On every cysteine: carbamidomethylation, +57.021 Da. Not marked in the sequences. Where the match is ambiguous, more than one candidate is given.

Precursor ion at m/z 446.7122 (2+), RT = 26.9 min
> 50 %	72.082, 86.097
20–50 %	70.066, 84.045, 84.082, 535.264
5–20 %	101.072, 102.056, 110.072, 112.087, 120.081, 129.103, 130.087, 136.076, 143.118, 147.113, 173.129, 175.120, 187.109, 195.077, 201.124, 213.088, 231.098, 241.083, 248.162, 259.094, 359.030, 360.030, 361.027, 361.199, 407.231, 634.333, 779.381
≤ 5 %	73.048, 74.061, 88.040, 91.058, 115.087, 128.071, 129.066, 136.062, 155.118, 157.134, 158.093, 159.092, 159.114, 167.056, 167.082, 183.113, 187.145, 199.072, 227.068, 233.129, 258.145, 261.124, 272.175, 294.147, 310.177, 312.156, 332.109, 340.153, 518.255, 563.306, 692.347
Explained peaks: 175.120: y1 | 361.199: y2 | 535.264: y4 | 634.333: y5 | 259.094: b2 | 158.093: y1-17 | 241.083: b2-18 | 340.153: b3-18 | 102.056: a1 | 231.098: a2 | 72.082: immonium V | 84.045: immonium E-18 | 112.087: immonium R-17 | 159.092: immonium W
Candidate sequences:
- EEVSSWR: 90%
PTMs: none | Molecular formula: C38H57N11O14 | Error: +1.3 ppm | Backbone bonds with an ion: 4 of 6 | Source protein: Eukaryotic translation initiation factor 3 subunit A (EIF3A, Q14152) | Protein positions: 1305-1311 | Organism: Homo sapiens | Neutral mass: 891.410 Da

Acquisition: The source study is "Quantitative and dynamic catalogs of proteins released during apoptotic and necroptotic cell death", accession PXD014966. In terms of species, the sample is from Homo sapiens. The sample: time: 7 h; method: label-free. The peptides come from proteins digested with trypsin. These are HCD spectra.